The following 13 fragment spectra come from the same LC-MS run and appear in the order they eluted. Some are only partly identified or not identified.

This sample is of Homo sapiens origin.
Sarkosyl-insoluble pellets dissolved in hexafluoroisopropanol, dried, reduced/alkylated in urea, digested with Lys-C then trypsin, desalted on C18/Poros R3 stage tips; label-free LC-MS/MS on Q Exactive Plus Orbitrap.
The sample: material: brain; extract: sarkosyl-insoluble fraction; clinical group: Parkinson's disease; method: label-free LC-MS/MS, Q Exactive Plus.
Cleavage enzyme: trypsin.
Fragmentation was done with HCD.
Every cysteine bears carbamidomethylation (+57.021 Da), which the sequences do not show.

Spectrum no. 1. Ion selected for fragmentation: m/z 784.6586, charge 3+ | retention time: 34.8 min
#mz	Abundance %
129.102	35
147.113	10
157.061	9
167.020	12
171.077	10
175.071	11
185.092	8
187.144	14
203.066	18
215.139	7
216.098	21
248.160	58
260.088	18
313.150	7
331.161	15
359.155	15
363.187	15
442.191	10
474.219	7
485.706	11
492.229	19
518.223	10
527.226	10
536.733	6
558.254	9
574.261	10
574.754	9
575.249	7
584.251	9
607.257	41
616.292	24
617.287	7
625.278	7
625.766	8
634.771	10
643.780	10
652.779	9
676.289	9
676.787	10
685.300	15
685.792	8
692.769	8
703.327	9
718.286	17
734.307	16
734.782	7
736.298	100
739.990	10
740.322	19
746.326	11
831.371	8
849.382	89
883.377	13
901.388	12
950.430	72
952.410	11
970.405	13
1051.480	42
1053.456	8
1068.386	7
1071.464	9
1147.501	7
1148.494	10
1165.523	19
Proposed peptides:
1. SDGVKESS[Phospho]ESTNTTIEDEDTK: 80%
2. SDGVKESSES[Phospho]TNTTIEDEDTK: 10%
3. SDGVKES[Phospho]SESTNTTIEDEDTK: 5%
These differ only in where the modification sits.
Peak labels (top candidate): 129.102 [y(1)-H2O]; 147.113 [y(1)]; 175.071 [a(2)]; 187.144 [internal TI-CO]; 203.066 [b(2)]; 215.139 [internal TI]; 216.098 [internal TN]; 248.160 [y(2)]; 260.088 [b(3)]; 331.161 [a(4)]; 359.155 [b(4)]; 363.187 [y(3)]; 474.219 [y(4)-H2O]; 492.229 [y(4)]; 574.261 [y(10)-H2O++]; 574.754 [y(10)-NH3++]; 607.257 [y(5)]; 616.292 [b(6)]; 625.278 [y(11)-NH3++]; 652.779 [b(13)-H3PO4++]; 692.769 [b(13)-H2O++]; 703.327 [b(7)]; 718.286 [y(6)-H2O]; 736.298 [y(6)]; 831.371 [y(7)-H2O]; 849.382 [y(7)]; 901.388 [b(9)-H3PO4]; 950.430 [y(8)]; 1051.480 [y(9)]; 1068.386 [b(10)-H2O]; 1147.501 [y(10)-H2O]; 1148.494 [y(10)-NH3]; 1165.523 [y(10)]

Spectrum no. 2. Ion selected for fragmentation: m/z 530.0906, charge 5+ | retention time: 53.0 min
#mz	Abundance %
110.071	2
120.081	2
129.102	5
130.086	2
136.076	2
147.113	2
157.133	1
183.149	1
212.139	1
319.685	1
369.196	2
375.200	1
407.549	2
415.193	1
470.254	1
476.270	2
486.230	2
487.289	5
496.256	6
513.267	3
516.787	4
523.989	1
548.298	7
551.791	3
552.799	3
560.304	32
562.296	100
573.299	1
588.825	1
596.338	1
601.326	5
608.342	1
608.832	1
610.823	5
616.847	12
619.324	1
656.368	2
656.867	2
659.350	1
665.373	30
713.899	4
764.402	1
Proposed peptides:
1. REEAPSLRP[Oxidation]APPPISGGGYRARPAK: 30%
2. anything else: 70%
Peak labels: 129.102 [y(1)-H2O]; 130.086 [y(1)-NH3]; 136.076 [immonium Y]; 147.113 [y(1)]; 375.200 [b(10)+++]; 407.549 [b(11)+++]; 415.193 [b(3)]; 470.254 [b(8)++]; 476.270 [y(14)+++]; 486.230 [b(4)]; 516.787 [y(10)++]; 551.791 [y(11)-NH3++]; 560.304 [y(11)++]; 562.296 [b(10)++]; 610.823 [b(11)++]; 616.847 [y(12)++]; 656.368 [y(13)-H2O++]; 656.867 [y(13)-H2O++ isotope]; 659.350 [b(12)++]; 665.373 [y(13)++]; 713.899 [y(14)++]

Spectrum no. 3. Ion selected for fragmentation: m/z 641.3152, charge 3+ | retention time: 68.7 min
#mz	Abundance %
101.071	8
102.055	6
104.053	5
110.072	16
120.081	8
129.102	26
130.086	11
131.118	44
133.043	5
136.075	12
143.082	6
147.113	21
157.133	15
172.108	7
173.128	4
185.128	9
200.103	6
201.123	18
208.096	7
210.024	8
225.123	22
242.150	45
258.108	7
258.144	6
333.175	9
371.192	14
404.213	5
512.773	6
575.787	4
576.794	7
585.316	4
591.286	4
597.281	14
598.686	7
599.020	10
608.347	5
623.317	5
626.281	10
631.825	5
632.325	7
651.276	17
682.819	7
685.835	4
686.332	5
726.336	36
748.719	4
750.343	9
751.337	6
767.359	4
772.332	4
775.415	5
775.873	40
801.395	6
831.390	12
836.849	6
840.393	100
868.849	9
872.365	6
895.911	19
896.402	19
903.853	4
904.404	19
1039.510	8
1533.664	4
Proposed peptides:
1. LQEVSLRNCAVSCAGEK via the M+1 peak: 99%
Order not shown by the fragments: L1-Q2, R7-A10, S12-C13, G15-E16
Peak labels: 101.071 [immonium Q]; 102.055 [immonium E]; 129.102 [y(1)-H2O]; 130.086 [y(1)-NH3]; 133.043 [immonium C(cam)]; 147.113 [y(1)]; 173.128 [internal SL-CO]; 201.123 [internal SL]; 225.123 [b(2)-NH3]; 242.150 [b(2)]; 258.108 [internal QE]; 258.144 [y(2)-H2O]; 333.175 [y(3)]; 371.192 [b(3)]; 404.213 [y(4)]; 626.281 [y(11)++]; 651.276 [y(6)]; 682.819 [y(12)++]; 726.336 [y(13)++]; 750.343 [y(7)]; 767.359 [y(14)-NH3++]; 775.873 [y(14)++]; 831.390 [y(15)-H2O++]; 840.393 [y(15)++]; 895.911 [y(16)-NH3++]

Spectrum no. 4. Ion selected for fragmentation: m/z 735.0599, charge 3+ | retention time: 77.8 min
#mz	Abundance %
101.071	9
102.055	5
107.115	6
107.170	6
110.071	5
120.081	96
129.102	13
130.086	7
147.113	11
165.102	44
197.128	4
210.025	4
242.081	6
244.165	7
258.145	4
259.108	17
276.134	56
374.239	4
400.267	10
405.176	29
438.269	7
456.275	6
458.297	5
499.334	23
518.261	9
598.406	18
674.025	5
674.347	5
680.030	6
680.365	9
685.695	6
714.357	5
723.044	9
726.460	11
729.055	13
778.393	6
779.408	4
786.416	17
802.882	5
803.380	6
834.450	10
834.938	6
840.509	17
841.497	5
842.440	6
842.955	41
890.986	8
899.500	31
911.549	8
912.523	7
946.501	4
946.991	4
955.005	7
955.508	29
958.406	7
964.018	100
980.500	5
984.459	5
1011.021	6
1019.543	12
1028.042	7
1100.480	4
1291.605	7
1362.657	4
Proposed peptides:
1. FQEIINRSSSEANQVVRPK via the M+1 peak: 99%
Order not shown by the fragments: N6-E11
Peak labels: 101.071 [immonium Q]; 102.055 [immonium E]; 120.081 [immonium F]; 129.102 [y(1)-H2O]; 130.086 [y(1)-NH3]; 147.113 [y(1)]; 244.165 [y(2)]; 259.108 [b(2)-NH3]; 276.134 [b(2)]; 400.267 [y(3)]; 405.176 [b(3)]; 456.275 [y(8)++]; 499.334 [y(4)]; 518.261 [b(4)]; 598.406 [y(5)]; 726.460 [y(6)]; 729.055 [parent-NH3+++]; 786.416 [y(14)++]; 802.882 [b(14)++]; 803.380 [b(14)++ isotope]; 834.450 [y(15)-NH3++]; 840.509 [y(7)]; 842.955 [y(15)++]; 890.986 [y(16)-NH3++]; 899.500 [y(16)++]; 911.549 [y(8)]; 955.005 [y(17)-H2O++]; 955.508 [y(17)-NH3++]; 964.018 [y(17)++]; 1028.042 [y(18)++]; 1362.657 [b(12)]

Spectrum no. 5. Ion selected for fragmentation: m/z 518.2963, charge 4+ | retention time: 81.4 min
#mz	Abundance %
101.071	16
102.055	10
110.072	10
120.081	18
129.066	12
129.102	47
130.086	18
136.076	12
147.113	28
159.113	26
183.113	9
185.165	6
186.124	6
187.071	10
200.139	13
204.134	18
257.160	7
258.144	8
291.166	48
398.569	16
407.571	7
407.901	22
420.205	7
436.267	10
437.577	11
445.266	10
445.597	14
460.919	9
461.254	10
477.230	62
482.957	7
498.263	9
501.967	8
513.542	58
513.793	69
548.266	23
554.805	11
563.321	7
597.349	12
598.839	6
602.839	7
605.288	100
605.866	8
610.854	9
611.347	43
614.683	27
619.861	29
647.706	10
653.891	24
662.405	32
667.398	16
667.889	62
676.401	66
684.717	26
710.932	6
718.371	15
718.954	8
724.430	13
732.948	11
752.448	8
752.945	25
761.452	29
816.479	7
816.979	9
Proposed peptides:
1. QVYRATHRLLLLGAGESGK via the M+1 peak: 99%
Order not shown by the fragments: Y3-L9
Peak labels: 101.071 [a(1)]; 102.055 [immonium E]; 110.072 [immonium H]; 129.066 [internal GA]; 129.102 [y(1)-H2O]; 130.086 [y(1)-NH3]; 136.076 [immonium Y]; 147.113 [y(1)]; 186.124 [y(2)-H2O]; 187.071 [internal GE]; 200.139 [a(2)]; 204.134 [y(2)]; 291.166 [y(3)]; 420.205 [y(4)]; 477.230 [y(5)]; 498.263 [b(8)-NH3++]; 513.542 [parent-H2O++++]; 513.793 [parent-NH3++++]; 548.266 [y(6)]; 554.805 [b(9)-NH3++]; 563.321 [b(9)++]; 605.288 [y(7)]; 610.854 [b(10)-H2O++]; 611.347 [b(10)-NH3++]; 614.683 [y(17)+++]; 619.861 [b(10)++]; 647.706 [y(18)+++]; 667.398 [b(11)-H2O++]; 667.889 [b(11)-NH3++]; 676.401 [b(11)++]; 718.371 [y(8)]; 724.430 [b(12)-NH3++]; 732.948 [b(12)++]; 752.448 [b(13)-H2O++]; 752.945 [b(13)-NH3++]; 761.452 [b(13)++]; 816.479 [b(15)-H2O++]; 816.979 [b(15)-H2O++ isotope]

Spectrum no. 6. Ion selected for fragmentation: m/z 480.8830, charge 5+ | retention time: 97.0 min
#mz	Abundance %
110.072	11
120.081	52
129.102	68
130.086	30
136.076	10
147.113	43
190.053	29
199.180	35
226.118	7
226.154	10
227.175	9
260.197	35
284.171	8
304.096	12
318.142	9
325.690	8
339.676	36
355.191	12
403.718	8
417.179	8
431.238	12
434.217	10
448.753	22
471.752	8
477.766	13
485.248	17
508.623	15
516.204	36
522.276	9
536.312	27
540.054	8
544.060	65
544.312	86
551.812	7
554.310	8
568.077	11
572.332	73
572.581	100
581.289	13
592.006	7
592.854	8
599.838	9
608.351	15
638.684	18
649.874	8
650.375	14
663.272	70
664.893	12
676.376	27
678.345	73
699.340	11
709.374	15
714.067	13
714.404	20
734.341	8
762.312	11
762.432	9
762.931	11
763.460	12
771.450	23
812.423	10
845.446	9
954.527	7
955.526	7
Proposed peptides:
1. ILHRDLKPQNLLINERGELK via the M+1 peak: 90%
Order not shown by the fragments: H3-K7, P8-Q9, N14-E18
Peak labels: 110.072 [immonium H]; 129.102 [y(1)-H2O]; 130.086 [y(1)-NH3]; 147.113 [y(1)]; 199.180 [a(2)]; 227.175 [b(2)]; 260.197 [y(2)]; 508.623 [y(13)+++]; 522.276 [internal LHRD]; 536.312 [y(9)++]; 592.854 [y(10)++]; 599.838 [b(10)-NH3++]; 608.351 [b(10)++]; 649.874 [y(11)++]; 650.375 [y(11)++ isotope]; 664.893 [b(11)++]; 714.067 [b(18)+++]; 714.404 [b(18)+++ isotope]; 762.432 [y(13)++]; 762.931 [y(13)++ isotope]; 845.446 [y(7)]

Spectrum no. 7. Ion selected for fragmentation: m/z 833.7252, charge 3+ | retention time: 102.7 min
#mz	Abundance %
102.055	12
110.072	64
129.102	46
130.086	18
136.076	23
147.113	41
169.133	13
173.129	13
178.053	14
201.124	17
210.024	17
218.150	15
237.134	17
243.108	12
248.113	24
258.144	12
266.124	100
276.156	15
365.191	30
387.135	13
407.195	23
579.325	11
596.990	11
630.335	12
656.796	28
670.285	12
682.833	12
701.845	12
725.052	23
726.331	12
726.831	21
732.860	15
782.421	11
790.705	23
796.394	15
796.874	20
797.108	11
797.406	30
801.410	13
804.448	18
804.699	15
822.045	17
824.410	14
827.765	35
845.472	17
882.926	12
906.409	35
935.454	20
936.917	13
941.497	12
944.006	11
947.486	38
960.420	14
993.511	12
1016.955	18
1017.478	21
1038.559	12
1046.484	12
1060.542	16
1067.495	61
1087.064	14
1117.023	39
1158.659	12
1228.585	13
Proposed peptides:
1. GAHVTINARAEEDVEPECIMEK via the M+1 peak: 90%
Order not shown by the fragments: G1-A2, N7-D13, V14-E15, P16-I19
Peak labels: 102.055 [immonium E]; 110.072 [immonium H]; 129.102 [y(1)-H2O]; 130.086 [y(1)-NH3]; 147.113 [y(1)]; 173.129 [internal VT-CO]; 201.124 [internal VT]; 237.134 [internal HV]; 248.113 [b(3)-H2O]; 258.144 [y(2)-H2O]; 266.124 [b(3)]; 276.156 [y(2)]; 365.191 [b(4)]; 387.135 [internal PEC]; 407.195 [y(3)]; 579.325 [b(6)]; 682.833 [b(13)++]; 790.705 [y(20)+++]; 796.874 [b(15)++]; 906.409 [y(7)]; 960.420 [y(16)++]; 1016.955 [y(17)++]; 1046.484 [b(19)++]; 1067.495 [y(18)++]; 1117.023 [y(19)++]

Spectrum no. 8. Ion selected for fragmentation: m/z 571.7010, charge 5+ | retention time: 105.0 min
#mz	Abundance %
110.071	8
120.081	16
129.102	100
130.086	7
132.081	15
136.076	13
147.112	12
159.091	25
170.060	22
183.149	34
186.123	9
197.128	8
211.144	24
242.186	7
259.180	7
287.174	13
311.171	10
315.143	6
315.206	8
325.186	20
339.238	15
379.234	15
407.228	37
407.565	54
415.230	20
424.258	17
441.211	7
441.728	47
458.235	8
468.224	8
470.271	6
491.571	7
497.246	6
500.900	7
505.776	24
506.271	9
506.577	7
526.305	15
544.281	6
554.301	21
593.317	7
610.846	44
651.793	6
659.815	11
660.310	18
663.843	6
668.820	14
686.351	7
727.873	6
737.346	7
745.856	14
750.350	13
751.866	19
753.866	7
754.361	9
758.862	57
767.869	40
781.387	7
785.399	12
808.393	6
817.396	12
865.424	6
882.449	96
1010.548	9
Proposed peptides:
1. WQNVHFHRSGSPTVPIKPPCIPNGK via the M+1 peak: 90%
Order not shown by the fragments: W1-Q2, N3-S11, P12-T13, P15-I16, P19-I21, P22-G24
Peak labels: 110.071 [immonium H]; 120.081 [immonium F]; 129.102 [y(1)-H2O]; 130.086 [y(1)-NH3]; 147.112 [y(1)]; 159.091 [immonium W]; 183.149 [internal PI-CO]; 186.123 [y(2)-H2O]; 197.128 [internal VP]; 211.144 [internal PI]; 242.186 [internal IK]; 315.143 [b(2)]; 325.186 [internal IPN]; 339.238 [internal PIK]; 407.565 [y(11)+++]; 415.230 [y(4)]; 441.728 [y(8)++]; 468.224 [internal PPCI]; 505.776 [y(9)++]; 610.846 [y(11)++]; 659.815 [b(11)-H2O++]; 660.310 [b(11)-NH3++]; 668.820 [b(11)++]; 758.862 [b(13)-H2O++]; 767.869 [b(13)++]; 785.399 [y(7)]; 808.393 [b(14)-H2O++]; 817.396 [b(14)++]; 865.424 [y(8)-NH3]; 882.449 [y(8)]; 1010.548 [y(9)]

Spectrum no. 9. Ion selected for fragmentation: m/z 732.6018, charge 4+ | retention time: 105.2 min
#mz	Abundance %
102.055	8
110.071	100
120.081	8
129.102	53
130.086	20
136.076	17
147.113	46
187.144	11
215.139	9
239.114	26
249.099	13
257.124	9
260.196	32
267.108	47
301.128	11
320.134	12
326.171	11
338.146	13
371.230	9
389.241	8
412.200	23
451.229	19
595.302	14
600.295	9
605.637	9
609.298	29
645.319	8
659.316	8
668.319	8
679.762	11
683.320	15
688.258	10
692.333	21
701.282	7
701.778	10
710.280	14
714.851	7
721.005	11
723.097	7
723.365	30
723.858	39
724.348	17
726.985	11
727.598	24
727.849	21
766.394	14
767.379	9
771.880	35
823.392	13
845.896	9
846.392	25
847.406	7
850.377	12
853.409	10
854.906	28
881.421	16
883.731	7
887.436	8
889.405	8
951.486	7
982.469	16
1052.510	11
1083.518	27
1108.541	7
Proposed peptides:
1. HEALKEN[Deamidated]GVTHPIDYHTTDYVDEIK via the M+2 peak: 90%
Order not shown by the fragments: H1-E2, K5-N7, G8-H11, P12-D14, Y20-D22
Peak labels: 102.055 [immonium E]; 110.071 [immonium H]; 129.102 [y(1)-H2O]; 130.086 [y(1)-NH3]; 136.076 [immonium Y]; 147.113 [y(1)]; 239.114 [a(2)]; 249.099 [b(2)-H2O]; 260.196 [y(2)]; 267.108 [b(2)]; 301.128 [internal YH]; 320.134 [b(3)-H2O]; 326.171 [internal PID]; 338.146 [b(3)]; 371.230 [y(3)-H2O]; 389.241 [y(3)]; 412.200 [b(7)++]; 451.229 [b(4)]; 600.295 [b(11)-H2O++]; 609.298 [b(11)++]; 683.320 [y(11)-H2O++]; 727.598 [parent-H2O++++]; 727.849 [parent-NH3++++]; 766.394 [y(6)]; 771.880 [b(14)++]; 823.392 [b(7)]; 845.896 [y(14)-H2O++]; 846.392 [b(22)+++]; 853.409 [b(15)++]; 854.906 [y(14)++]; 881.421 [y(7)]; 889.405 [b(23)+++]; 982.469 [y(8)]; 1083.518 [y(9)]

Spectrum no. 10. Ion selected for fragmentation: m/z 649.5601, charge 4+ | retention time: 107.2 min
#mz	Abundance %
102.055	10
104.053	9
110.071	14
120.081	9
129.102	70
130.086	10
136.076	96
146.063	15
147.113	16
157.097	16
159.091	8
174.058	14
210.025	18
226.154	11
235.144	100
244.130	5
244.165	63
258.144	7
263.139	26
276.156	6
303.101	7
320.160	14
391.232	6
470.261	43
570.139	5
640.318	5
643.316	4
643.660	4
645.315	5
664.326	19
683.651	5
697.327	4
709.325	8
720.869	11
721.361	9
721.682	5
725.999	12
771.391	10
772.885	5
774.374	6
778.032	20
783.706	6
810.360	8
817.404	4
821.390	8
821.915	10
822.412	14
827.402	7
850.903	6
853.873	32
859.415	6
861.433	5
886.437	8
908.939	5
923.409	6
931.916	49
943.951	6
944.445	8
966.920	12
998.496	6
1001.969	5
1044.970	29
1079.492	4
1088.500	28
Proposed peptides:
1. YVGVSSDSVGGFRYSERYDPEPK via the M+1 peak: 90%
Order not shown by the fragments: Y1-V2, S5-D7, S8-V9, G10-D19, P20-E21
Peak labels: 102.055 [immonium E]; 120.081 [immonium F]; 129.102 [y(1)-H2O]; 130.086 [y(1)-NH3]; 136.076 [immonium Y]; 147.113 [y(1)]; 157.097 [internal VG]; 226.154 [y(2)-H2O]; 235.144 [a(2)]; 244.130 [internal GVS]; 244.165 [y(2)]; 263.139 [b(2)]; 320.160 [b(3)]; 470.261 [y(4)]; 725.999 [y(19)+++]; 778.032 [y(21)+++]; 850.903 [y(14)++]; 886.437 [y(7)-H2O]; 943.951 [y(16)++]; 944.445 [y(16)++ isotope]; 1079.492 [y(19)-H2O++]; 1088.500 [y(19)++]

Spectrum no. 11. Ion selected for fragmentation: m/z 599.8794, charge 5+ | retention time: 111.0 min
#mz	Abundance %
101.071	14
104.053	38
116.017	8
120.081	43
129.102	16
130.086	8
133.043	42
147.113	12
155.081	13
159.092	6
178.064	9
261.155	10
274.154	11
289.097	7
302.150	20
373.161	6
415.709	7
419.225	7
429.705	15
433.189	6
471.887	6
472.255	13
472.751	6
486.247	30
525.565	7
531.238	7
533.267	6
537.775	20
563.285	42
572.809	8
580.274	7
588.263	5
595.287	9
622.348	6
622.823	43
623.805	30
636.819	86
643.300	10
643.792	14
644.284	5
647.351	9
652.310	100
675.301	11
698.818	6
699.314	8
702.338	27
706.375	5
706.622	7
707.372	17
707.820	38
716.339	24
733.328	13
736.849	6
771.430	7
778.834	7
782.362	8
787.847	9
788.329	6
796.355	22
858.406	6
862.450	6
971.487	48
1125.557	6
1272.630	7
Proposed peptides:
1. GSCFHRIIPGFMCQGGDFTRHNGTGGK via the M+1 peak: 99%
Order not shown by the fragments: G1-R6, P9-G10, F18-H21, G23-T24
Peak labels: 101.071 [immonium Q]; 104.053 [immonium M]; 120.081 [immonium F]; 129.102 [y(1)-H2O]; 130.086 [y(1)-NH3]; 133.043 [immonium C(cam)]; 147.113 [y(1)]; 155.081 [internal PG]; 261.155 [y(3)]; 289.097 [internal CQ]; 302.150 [internal PGF]; 373.161 [b(6)++]; 419.225 [y(5)]; 429.705 [b(7)++]; 433.189 [internal PGFM]; 486.247 [b(8)++]; 531.238 [y(15)+++]; 533.267 [y(6)]; 537.775 [y(10)++]; 563.285 [b(10)++]; 595.287 [y(11)++]; 623.805 [y(12)++]; 636.819 [b(11)++]; 643.300 [y(13)-H2O++]; 643.792 [y(13)-NH3++]; 652.310 [y(13)++]; 675.301 [y(19)+++]; 702.338 [b(12)++]; 707.820 [y(14)-NH3++]; 716.339 [y(14)++]; 787.847 [y(15)-NH3++]; 796.355 [y(15)++]; 858.406 [b(7)]; 971.487 [b(8)]; 1125.557 [b(10)]; 1272.630 [b(11)]

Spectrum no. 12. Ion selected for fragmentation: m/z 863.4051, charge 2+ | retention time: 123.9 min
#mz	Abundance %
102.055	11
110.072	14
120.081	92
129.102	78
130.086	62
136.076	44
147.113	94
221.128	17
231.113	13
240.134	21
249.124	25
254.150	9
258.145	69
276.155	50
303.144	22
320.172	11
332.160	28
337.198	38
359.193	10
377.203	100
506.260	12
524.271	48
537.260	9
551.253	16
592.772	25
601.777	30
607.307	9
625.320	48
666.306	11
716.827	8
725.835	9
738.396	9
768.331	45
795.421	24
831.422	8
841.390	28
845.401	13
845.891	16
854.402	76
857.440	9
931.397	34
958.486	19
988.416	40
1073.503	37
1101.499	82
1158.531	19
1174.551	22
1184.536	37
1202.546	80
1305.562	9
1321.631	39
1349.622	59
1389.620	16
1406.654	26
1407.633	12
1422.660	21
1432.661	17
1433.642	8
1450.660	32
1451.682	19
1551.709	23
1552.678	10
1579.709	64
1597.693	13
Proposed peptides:
1. YRW[Dioxidation]TEYGLTFTEK: 90%
Order not shown by the fragments: Y1-R2, W3-E5
Peak labels: 102.055 [immonium E]; 120.081 [immonium F]; 129.102 [y(1)-H2O]; 130.086 [y(1)-NH3]; 136.076 [immonium Y]; 147.113 [y(1)]; 221.128 [internal TF-CO]; 231.113 [internal TF-H2O]; 249.124 [internal TF]; 258.145 [y(2)-H2O]; 276.155 [y(2)]; 303.144 [b(2)-NH3]; 320.172 [b(2)]; 359.193 [y(3)-H2O]; 377.203 [y(3)]; 506.260 [y(4)-H2O]; 524.271 [y(4)]; 551.253 [b(8)++]; 592.772 [b(9)-H2O++]; 601.777 [b(9)++]; 607.307 [y(5)-H2O]; 625.320 [y(5)]; 666.306 [b(10)-H2O++]; 716.827 [b(11)-H2O++]; 725.835 [b(11)++]; 738.396 [y(6)]; 768.331 [b(5)]; 795.421 [y(7)]; 854.402 [parent-H2O++]; 931.397 [b(6)]; 958.486 [y(8)]; 988.416 [b(7)]; 1073.503 [a(8)]; 1101.499 [b(8)]; 1174.551 [a(9)]; 1184.536 [b(9)-H2O]; 1202.546 [b(9)]; 1349.622 [b(10)]; 1389.620 [y(11)-NH3]; 1406.654 [y(11)]; 1422.660 [a(11)]; 1432.661 [b(11)-H2O]; 1433.642 [b(11)-NH3]; 1450.660 [b(11)]; 1551.709 [a(12)]; 1579.709 [b(12)]

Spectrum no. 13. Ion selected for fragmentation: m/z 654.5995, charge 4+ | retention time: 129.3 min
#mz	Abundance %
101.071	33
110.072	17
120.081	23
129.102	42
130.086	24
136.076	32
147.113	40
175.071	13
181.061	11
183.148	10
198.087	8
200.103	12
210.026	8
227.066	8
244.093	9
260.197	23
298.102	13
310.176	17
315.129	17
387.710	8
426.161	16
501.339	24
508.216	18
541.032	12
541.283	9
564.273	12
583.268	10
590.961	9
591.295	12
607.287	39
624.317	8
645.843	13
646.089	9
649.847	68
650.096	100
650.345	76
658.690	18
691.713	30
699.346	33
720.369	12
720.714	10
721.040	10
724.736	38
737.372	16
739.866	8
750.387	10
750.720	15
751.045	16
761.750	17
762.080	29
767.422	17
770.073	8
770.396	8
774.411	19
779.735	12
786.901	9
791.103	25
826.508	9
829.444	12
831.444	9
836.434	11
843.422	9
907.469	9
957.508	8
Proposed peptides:
1. QDAQVVLYRSYRHGDLPDIQIK via the M+1 peak: 90%
Order not shown by the fragments: L7-D15, L16-D18, I19-Q20
Peak labels: 101.071 [a(1)]; 110.072 [immonium H]; 129.102 [y(1)-H2O]; 130.086 [y(1)-NH3]; 136.076 [immonium Y]; 147.113 [y(1)]; 200.103 [internal AQ]; 227.066 [b(2)-NH3]; 244.093 [b(2)]; 260.197 [y(2)]; 298.102 [b(3)-NH3]; 315.129 [b(3)]; 426.161 [b(4)-NH3]; 501.339 [y(4)]; 649.847 [parent-H2O++++]; 650.096 [parent-NH3++++]; 650.345 [parent-NH3++++ isotope]; 658.690 [y(16)+++]; 691.713 [y(17)+++]; 724.736 [y(18)+++]; 767.422 [y(19)+++]; 791.103 [y(20)+++]; 826.508 [y(7)]; 829.444 [y(21)+++]